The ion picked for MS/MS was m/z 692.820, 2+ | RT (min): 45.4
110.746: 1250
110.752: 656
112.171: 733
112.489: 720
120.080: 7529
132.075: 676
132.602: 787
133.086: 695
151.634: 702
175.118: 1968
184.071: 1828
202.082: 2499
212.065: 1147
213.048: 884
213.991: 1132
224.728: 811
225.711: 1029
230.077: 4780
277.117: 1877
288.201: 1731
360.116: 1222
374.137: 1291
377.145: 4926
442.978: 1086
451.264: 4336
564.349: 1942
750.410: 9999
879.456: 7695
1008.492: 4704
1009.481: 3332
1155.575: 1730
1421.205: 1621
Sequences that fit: {"NDFEQ(+0.98)GELYLR": "99%"}
Modifications: deamidation on Q5 | Chemical formula: C61H89N15O22 | Monoisotopic mass: 1383.6307 Da | Bond coverage: 8 of 10 | Source protein: Serine beta-lactamase-like protein LACTB, mitochondrial (LACTB, P83111) | Protein positions: 285-295 | Taxon: Homo sapiens | Observed mass: 1383.625 Da | Stretches of unproven order: N1-D2, G6-E7
Interpreted peaks:
175.12  y1
288.20  y2
451.26  y3
564.35  y4
750.41  y6
879.46  y7
1008.49  y8
1155.58  y9
230.08  b2
377.15  b3
212.07  b2-H2O
213.05  b2-NH3
360.12  b3-NH3
202.08  a2
277.12  internal FE
120.08  immonium F

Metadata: Taxonomy: Homo sapiens. Peptides were produced with trypsin as the protease. Fragmentation by HCD.